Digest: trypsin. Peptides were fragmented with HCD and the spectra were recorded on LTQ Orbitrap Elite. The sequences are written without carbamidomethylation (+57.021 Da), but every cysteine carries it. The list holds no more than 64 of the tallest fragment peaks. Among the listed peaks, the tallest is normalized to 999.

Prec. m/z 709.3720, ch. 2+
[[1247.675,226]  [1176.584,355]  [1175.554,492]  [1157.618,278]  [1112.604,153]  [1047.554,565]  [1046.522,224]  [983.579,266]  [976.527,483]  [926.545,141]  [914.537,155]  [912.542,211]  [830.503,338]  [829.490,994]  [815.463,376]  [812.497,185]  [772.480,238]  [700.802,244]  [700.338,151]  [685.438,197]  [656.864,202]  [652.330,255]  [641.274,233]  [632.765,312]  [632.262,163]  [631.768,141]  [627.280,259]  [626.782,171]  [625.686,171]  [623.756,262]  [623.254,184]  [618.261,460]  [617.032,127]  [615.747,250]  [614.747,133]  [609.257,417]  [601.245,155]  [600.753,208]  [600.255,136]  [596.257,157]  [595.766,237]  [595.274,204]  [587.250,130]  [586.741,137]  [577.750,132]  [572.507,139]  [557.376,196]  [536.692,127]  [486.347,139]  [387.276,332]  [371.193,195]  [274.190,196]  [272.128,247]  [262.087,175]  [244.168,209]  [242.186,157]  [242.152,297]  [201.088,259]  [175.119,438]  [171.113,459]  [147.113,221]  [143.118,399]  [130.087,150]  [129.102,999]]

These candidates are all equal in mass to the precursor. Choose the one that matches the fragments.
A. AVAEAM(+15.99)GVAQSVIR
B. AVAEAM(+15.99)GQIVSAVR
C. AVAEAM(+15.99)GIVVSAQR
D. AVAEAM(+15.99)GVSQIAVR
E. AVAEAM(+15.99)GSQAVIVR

Answer E: AVAEAM(+15.99)GSQAVIVR. Per candidate, the matched b and y ions number 10 for A, 10 for B, 9 for C, 10 for D and 14 for E.

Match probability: 0.90
Annotation:
143.118,a2+
171.113,b2+
175.119,y1+
242.152,b3+
274.190,y2+
371.193,b4+
387.276,y3+
486.347,y4+
557.376,y5+
685.438,y6+
772.480,y7+
829.490,y8+
976.527,y9+
1047.554,y10+
1112.604,y11-CH4SO+
1176.584,y11+